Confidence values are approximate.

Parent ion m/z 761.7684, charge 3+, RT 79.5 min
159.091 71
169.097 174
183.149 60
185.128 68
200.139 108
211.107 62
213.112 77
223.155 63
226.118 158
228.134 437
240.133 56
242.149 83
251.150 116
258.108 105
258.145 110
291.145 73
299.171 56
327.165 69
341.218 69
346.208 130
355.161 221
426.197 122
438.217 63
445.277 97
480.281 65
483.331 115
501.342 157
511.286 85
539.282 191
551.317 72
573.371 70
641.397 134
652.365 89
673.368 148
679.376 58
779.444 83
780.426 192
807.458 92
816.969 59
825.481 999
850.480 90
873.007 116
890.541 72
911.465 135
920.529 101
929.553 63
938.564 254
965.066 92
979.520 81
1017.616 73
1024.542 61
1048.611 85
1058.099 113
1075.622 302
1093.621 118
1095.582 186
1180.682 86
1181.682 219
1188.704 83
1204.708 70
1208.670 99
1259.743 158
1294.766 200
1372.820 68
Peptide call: PAGEALLQMIAIHLPSPVVAQK
Estimated confidence: confident, 99%
Theoretical neutral mass: 2282.2821 Da
Mass error: +0.6 ppm
Share of listed intensity explained: 66%
Cleavages seen: 17 of 21
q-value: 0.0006
Source protein: Eukaryotic translation elongation factor 2 (eEF2, P13060)
Residues: 331-352
Measured neutral mass: 2282.283 Da
Termini: one end was not made by the enzyme
Marked peaks: {"825.481": "y8", "1075.622": "y10", "938.564": "y9", "355.161": "b4", "780.426": "b8", "539.282": "b6", "1095.582": "b11", "169.097": "b2", "226.118": "b3", "1259.743": "y12", "673.368": "b13 2+", "911.465": "b9", "641.397": "y6", "346.208": "y3", "426.197": "b5", "1093.621": "y21 2+", "251.150": "internal IH", "873.007": "y16 2+", "1058.099": "y20 2+", "258.145": "y2-NH3", "258.108": "internal AGE", "1208.670": "b12", "445.277": "y4", "965.066": "y18 2+", "652.365": "b7", "511.286": "a6", "242.149": "internal LQ", "1188.704": "y11", "551.317": "internal PSPVVA", "327.165": "a4", "185.128": "internal AL", "1372.820": "y13", "480.281": "internal PSPVV", "223.155": "internal IH-CO", "929.553": "y17 2+", "1024.542": "b10", "299.171": "internal VAQ"}

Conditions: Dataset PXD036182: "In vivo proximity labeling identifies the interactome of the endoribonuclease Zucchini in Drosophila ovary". The sample analysed here came from Drosophila melanogaster. Recorded for this sample: material: ovary; genotype: transgenic Zucchini-TurboID; treatment: bait: Zucchini-TurboID; extract: streptavidin-enriched biotinylated peptides. The digest was prepared with trypsin. Mass spectrometer: Orbitrap Eclipse. Fragmentation method: HCD.